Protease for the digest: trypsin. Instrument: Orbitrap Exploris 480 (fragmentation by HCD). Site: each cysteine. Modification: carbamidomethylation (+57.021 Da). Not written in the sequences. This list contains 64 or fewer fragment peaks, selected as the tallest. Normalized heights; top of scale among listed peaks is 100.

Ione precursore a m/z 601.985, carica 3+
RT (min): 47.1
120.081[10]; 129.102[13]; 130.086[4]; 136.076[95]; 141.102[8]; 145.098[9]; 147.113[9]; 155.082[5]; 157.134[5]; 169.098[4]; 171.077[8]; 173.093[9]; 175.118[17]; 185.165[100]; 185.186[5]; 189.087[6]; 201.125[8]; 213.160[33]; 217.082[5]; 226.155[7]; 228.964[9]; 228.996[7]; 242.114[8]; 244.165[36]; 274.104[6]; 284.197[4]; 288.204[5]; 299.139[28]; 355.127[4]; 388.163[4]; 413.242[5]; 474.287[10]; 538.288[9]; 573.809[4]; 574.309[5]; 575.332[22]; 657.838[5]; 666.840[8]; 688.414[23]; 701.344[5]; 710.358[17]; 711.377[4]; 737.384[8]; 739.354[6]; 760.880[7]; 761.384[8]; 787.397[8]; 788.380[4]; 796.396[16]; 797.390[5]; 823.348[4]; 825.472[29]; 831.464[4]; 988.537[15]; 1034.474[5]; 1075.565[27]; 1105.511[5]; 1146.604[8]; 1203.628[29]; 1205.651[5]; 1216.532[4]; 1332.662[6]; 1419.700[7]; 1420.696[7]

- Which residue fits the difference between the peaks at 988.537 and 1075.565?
  Peak-to-peak difference 87.028; matches serine (S), residue mass 87.032.

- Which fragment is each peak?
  {"Imm-Y": 136.076, "AT-CO internal": 145.098, "AT-H2O internal": 155.082, "TS-H2O internal": 171.077, "AT internal": 173.093, "y1": 175.118, "a2": 185.165, "TS internal": 189.087, "b2": 213.160, "SE internal": 217.082, "SEG internal": 274.104, "b3": 284.197, "y2": 288.204, "SYH internal": 388.163, "y6 2+": 413.242, "y3": 474.287, "y8 2+": 538.288, "y9 2+": 573.809, "y9 2+ M+1": 574.309, "y4": 575.332, "y11-H2O 2+": 657.838, "y11 2+": 666.840, "y5": 688.414, "y12-H2O 2+": 701.344, "y12 2+": 710.358, "y13 2+": 760.880, "y13 2+ M+1": 761.384, "y14-H2O 2+": 787.397, "y14 2+": 796.396, "y6": 825.472, "y7": 988.537, "y8": 1075.565, "y9": 1146.604, "y10": 1203.628, "y11": 1332.662, "y12": 1419.700, "y12 M+1": 1420.696}

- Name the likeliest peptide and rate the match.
  VIATSEGASYHLTWLR - 0.99

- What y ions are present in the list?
  y1, y2, y3, y4, y5, y6, y7, y8, y9, y10, y11, y12, y13 and y14.

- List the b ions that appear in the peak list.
  b2 and b3.